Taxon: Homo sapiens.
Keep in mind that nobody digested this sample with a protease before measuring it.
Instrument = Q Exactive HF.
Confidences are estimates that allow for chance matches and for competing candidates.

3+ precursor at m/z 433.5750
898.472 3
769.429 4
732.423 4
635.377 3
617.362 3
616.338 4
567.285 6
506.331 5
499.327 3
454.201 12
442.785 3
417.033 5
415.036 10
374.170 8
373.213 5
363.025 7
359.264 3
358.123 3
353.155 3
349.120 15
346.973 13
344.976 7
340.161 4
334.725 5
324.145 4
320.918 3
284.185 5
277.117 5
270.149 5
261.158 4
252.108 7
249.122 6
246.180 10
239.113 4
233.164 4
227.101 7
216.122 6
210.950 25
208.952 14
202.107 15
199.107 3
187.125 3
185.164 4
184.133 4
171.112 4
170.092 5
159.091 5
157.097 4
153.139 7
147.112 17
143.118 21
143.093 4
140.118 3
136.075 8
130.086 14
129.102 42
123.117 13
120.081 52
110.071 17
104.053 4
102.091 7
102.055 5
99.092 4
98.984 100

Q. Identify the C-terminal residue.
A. It is lysine (K).

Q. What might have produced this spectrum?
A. {"TTHNLPEFIVK": "secure, 99%"}

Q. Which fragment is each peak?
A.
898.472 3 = unknown
769.429 4 = unknown
732.423 4 = y6+
635.377 3 = y5+
617.362 3 = y5-H2O+
616.338 4 = unknown
567.285 6 = b5+
506.331 5 = y4+
499.327 3 = unknown
454.201 12 = b4+
442.785 3 = unknown
417.033 5 = unknown
415.036 10 = unknown
374.170 8 = int PEF
373.213 5 = unknown
363.025 7 = unknown
359.264 3 = y3+
358.123 3 = unknown
353.155 3 = int THN
349.120 15 = unknown
346.973 13 = unknown
344.976 7 = unknown
340.161 4 = b3+
334.725 5 = unknown
324.145 4 = unknown
320.918 3 = unknown
284.185 5 = unknown
277.117 5 = unknown
270.149 5 = unknown
261.158 4 = unknown
252.108 7 = unknown
249.122 6 = unknown
246.180 10 = y2+
239.113 4 = unknown
233.164 4 = unknown
227.101 7 = unknown
216.122 6 = unknown
210.950 25 = unknown
208.952 14 = unknown
202.107 15 = unknown
199.107 3 = unknown
187.125 3 = unknown
185.164 4 = unknown
184.133 4 = unknown
171.112 4 = unknown
170.092 5 = unknown
159.091 5 = unknown
157.097 4 = unknown
153.139 7 = unknown
147.112 17 = y1+
143.118 21 = unknown
143.093 4 = unknown
140.118 3 = unknown
136.075 8 = unknown
130.086 14 = y1-NH3+
129.102 42 = y1-H2O+
123.117 13 = unknown
120.081 52 = imm F
110.071 17 = imm H
104.053 4 = unknown
102.091 7 = unknown
102.055 5 = imm E
99.092 4 = unknown
98.984 100 = unknown